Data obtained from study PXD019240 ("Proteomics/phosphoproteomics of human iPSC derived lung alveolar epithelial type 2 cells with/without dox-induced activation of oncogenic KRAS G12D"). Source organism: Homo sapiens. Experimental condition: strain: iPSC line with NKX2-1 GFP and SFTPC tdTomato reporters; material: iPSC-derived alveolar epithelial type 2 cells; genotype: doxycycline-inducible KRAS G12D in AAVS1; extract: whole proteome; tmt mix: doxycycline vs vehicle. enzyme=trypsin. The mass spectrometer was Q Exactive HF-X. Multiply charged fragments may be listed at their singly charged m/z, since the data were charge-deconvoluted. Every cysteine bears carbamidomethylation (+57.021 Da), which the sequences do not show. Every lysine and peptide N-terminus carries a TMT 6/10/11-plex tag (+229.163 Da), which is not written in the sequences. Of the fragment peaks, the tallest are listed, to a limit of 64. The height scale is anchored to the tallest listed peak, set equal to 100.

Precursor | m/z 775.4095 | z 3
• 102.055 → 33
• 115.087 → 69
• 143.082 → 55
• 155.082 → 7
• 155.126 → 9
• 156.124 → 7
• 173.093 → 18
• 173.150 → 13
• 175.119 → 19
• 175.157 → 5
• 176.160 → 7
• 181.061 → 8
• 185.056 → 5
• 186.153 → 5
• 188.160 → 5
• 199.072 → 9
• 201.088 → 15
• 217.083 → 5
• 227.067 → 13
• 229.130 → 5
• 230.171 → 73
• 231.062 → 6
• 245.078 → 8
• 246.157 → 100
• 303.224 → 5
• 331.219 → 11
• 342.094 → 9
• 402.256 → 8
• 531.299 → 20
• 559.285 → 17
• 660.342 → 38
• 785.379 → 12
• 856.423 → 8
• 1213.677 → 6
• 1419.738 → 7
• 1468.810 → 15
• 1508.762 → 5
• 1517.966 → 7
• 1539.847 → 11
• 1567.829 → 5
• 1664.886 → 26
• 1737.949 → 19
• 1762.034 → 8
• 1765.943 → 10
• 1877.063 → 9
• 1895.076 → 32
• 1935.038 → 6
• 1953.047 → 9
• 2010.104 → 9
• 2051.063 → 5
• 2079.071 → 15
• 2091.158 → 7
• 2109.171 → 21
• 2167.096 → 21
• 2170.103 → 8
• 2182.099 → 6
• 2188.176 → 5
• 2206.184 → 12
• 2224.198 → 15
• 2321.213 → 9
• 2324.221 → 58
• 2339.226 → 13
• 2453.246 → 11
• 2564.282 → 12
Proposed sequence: TAEEPPQEKAPEPTDAR (high)
Theoretical neutral mass: 2323.2061 Da | Share of listed intensity explained: 50% | Bond coverage: 11 of 16 | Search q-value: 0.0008 | Species: Homo sapiens
Ions assigned: 175.119 [y1], 246.157 [y2], 559.285 [y5], 785.379 [y7], 856.423 [y8], 1213.677 [y9], 1567.829 [y12], 1664.886 [y13], 331.219 [b1], 402.256 [b2], 531.299 [b3], 660.342 [b4], 1468.810 [b9], 1539.847 [b10], 1765.943 [b12], 2079.071 [b15], 229.130 [y2-NH3], 303.224 [a1], 1737.949 [a12], 2051.063 [a15], 2324.221 [parent], 102.055 [immonium E], 230.171 [tag ion]